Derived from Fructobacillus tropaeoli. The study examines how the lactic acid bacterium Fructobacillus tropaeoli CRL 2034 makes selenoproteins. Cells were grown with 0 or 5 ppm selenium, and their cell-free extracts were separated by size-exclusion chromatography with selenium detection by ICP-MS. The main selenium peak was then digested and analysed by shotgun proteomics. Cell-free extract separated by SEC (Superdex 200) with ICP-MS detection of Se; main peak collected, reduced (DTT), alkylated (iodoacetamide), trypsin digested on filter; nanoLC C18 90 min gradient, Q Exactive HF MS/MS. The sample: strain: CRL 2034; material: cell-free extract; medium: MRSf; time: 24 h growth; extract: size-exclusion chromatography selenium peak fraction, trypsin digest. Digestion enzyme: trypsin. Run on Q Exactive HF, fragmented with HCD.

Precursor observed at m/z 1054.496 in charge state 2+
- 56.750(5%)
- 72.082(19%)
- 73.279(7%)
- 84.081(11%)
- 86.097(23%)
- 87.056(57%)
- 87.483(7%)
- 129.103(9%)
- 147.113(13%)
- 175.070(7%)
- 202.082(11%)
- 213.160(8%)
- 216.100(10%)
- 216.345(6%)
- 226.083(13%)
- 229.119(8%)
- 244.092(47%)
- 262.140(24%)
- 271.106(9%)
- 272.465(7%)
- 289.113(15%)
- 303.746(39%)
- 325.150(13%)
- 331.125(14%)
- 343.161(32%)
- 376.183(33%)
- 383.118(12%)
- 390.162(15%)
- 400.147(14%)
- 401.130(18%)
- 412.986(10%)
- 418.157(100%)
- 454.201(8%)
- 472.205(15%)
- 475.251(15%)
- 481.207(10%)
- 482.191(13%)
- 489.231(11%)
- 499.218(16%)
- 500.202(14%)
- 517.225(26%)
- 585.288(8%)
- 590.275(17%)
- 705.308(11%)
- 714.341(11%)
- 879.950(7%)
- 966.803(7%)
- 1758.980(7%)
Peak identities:
147.113	y(1)+
262.140	y(2)+
376.183	y(3)+
475.251	y(4)+
590.275	y(5)+
705.308	y(6)+
175.070	b(2)+
289.113	b(3)+
418.157	b(4)+
517.225	b(5)+
129.103	y(1)-H2O+
271.106	b(3)-H2O+
400.147	b(4)-H2O+
401.130	b(4)-NH3+
499.218	b(5)-H2O+
500.202	b(5)-NH3+
390.162	a(4)+
489.231	a(5)+
202.082	internal SN
213.160	internal VL
216.100	internal NT
226.083	internal NE-H2O
229.119	internal EV
244.092	internal NE
325.150	internal NEV-H2O
331.125	internal SNE
343.161	internal NEV
72.082	immonium V
84.081	immonium K-NH3
86.097	immonium L/I
87.056	immonium N
Peptide call: SSNEVLANTNM[+15.9949]LLDDVNDK (99%)
Modified residues: oxidation on M11
Theoretical neutral mass: 2106.9739 Da
Matched intensity: 78%
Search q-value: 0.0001
Neutral mass: 2106.977 Da
Residues the ladder does not order: L6-L13